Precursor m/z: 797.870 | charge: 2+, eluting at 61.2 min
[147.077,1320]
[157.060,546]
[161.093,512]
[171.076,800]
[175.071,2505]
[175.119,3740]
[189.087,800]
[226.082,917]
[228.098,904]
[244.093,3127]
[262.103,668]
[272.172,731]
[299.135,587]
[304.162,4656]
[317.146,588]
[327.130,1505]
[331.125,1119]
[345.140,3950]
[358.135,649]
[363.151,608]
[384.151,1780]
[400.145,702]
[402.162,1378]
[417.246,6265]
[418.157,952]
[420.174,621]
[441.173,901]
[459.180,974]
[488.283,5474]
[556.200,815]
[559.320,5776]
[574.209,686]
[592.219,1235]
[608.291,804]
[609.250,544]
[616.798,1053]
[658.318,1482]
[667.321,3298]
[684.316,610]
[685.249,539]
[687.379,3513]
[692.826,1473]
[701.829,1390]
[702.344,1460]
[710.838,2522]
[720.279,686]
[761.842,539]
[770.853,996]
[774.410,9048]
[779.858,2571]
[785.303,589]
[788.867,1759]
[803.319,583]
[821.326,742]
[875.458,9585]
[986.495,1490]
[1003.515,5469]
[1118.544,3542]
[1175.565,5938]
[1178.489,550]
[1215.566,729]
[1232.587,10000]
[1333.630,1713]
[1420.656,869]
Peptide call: SSSTGGDQTSQAALER
Assignment confidence: 99%
PTMs: none | Molecular formula: C61H103N21O29 | Theoretical neutral mass: 1593.7231 Da | Share of listed intensity explained: 86% | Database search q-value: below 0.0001 | Order not shown by the fragments: none
Interpreted peaks:
| m/z | ion |
|---|---|
| 175.119 | y1 +R |
| 304.162 | y2 +E |
| 417.246 | y3 +L |
| 488.283 | y4 +A |
| 559.320 | y5 +A |
| 687.379 | y6 +Q |
| 774.410 | y7 +S |
| 875.458 | y8 +T |
| 1003.515 | y9 +Q |
| 1118.544 | y10 +D |
| 1175.565 | y11 +G |
| 1232.587 | y12 +G |
| 616.798 | y12^2 |
| 1333.630 | y13 +T |
| 667.321 | y13^2 |
| 1420.656 | y14 +S |
| 710.838 | y14^2 |
| 175.071 | b2 +SS |
| 262.103 | b3 +S |
| 363.151 | b4 +T |
| 420.174 | b5 +G |
| 592.219 | b7 +GD |
| 720.279 | b8 +Q |
| 821.326 | b9 +T |
| 1178.489 | b13 |
| 986.495 | y9-17 |
| 1215.566 | y12-17 |
| 658.318 | y13-18^2 |
| 701.829 | y14-18^2 |
| 157.060 | b2-18 |
| 244.093 | b3-18 |
| 345.140 | b4-18 |
| 402.162 | b5-18 |
| 459.180 | b6-18 |
| 574.209 | b7-18 |
| 803.319 | b9-18 |
| 147.077 | a2 |
| 788.867 | prec-18^2 |
| 161.093 | ST-28 internal |
| 171.076 | ST-18 internal |
| 189.087 | ST internal |
| 299.135 | QTS-18 internal |
| 317.146 | QTS internal |
| 331.125 | TGGD internal |
| 358.135 | GGDQ internal |

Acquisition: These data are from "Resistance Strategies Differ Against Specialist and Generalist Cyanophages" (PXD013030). Proteins extracted in 2% SDC with sonication, reduced, alkylated and digested twice with trypsin, desalted on C18 tips; label-free reverse-phase nanoLC (180 min gradient) on a Q Exactive Plus, positive mode, top-10 HCD. The sample: organism: Synechococcus; treatment: cyanophage infection. enzyme=trypsin. Fragmentation: HCD.